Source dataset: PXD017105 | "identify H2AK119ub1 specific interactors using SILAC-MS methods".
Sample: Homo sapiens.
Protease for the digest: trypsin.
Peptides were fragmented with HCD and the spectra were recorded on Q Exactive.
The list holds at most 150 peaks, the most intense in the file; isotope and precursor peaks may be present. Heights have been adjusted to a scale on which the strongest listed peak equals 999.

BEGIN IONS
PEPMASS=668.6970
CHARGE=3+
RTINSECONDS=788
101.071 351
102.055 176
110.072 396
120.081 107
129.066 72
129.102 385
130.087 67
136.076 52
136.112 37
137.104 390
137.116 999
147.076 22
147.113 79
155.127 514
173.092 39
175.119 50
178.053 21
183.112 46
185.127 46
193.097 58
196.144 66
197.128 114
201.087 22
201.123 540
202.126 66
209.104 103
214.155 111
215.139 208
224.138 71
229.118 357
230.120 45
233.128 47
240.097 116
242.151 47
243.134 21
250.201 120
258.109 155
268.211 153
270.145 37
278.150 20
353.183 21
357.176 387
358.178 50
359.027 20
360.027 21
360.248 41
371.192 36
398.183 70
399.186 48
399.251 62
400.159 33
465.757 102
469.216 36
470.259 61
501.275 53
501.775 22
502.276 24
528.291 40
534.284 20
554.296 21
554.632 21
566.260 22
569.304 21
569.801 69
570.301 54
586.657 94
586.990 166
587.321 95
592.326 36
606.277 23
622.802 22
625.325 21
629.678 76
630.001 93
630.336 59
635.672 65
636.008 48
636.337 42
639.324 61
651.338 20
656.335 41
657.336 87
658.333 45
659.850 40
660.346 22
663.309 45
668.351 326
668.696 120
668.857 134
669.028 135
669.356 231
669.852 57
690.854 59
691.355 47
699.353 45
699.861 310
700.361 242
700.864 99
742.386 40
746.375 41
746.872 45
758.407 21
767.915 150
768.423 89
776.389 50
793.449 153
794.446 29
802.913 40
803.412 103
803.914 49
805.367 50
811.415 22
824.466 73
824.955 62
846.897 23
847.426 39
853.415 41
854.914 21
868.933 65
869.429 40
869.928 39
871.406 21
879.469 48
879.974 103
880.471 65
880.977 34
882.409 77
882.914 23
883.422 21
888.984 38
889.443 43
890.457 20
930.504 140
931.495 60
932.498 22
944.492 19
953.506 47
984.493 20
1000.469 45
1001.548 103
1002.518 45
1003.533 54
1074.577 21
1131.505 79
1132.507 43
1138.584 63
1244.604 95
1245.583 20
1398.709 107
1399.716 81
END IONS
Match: VEQLK(+8)PYHAHK(+8)EEMIK(+8), probability 0.99
Elemental formula: C71[13C]18H142N18[15N]6O25S
Calculated monoisotopic mass: 2003.0725 Da
Explained intensity: 64%
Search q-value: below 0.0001
Observed mass: 2003.069 Da
Stretches of unproven order: none
Ions assigned:
- Q immonium, 101.07
- E immonium, 102.06
- H immonium, 110.07
- Y immonium, 136.08
- y1-H2O, 137.12
- y1, 155.13
- a2, 201.12
- a2 iso1, 202.13
- internal-HA, 209.10
- internal-QL-CO, 214.16
- b2, 229.12
- b2 iso1, 230.12
- internal-EQ-H2O, 240.10
- internal-QL, 242.15
- y2-H2O, 250.20
- internal-EQ, 258.11
- y2, 268.21
- internal-EQL-H2O, 353.18
- b3, 357.18
- b3 iso1, 358.18
- internal-EQL, 371.19
- internal-PYH, 398.18
- y3, 399.25
- y7 2+, 465.76
- internal-PYHA, 469.22
- b4, 470.26
- y8 2+, 501.28
- y8 2+ iso1, 501.78
- y8 2+ iso2, 502.28
- y4, 528.29
- y9 2+, 569.80
- y9 2+ iso1, 570.30
- internal-PYHAH, 606.28
- y15 3+, 635.67
- y15 3+ iso1, 636.01
- y15 3+ iso2, 636.34
- y5-H2O, 639.32
- y10 2+, 651.34
- y5, 657.34
- p 3+, 668.70
- p 3+ iso1, 669.03
- p 3+ iso2, 669.36
- y11-H2O 2+, 690.85
- y11-H2O 2+ iso1, 691.36
- y11 2+, 699.86
- y11 2+ iso1, 700.36
- y11 2+ iso2, 700.86
- internal-PYHAHK(+8), 742.39
- y12 2+, 767.92
- y12 2+ iso1, 768.42
- y6, 793.45
- y6 iso1, 794.45
- b13 2+, 803.41
- b13 2+ iso1, 803.91
- y13 2+, 824.47
- b14 2+, 868.93
- b14 2+ iso1, 869.43
- b14 2+ iso2, 869.93
- y14-H2O 2+, 879.47
- y14-NH3 2+, 879.97
- y14-NH3 2+ iso1, 880.47
- y14-NH3 2+ iso2, 880.98
- y7, 930.50
- y15-NH3 2+, 944.49
- y8, 1001.55
- b8, 1003.53
- b9, 1074.58
- y9, 1138.58
- y11, 1398.71
- y11 iso1, 1399.72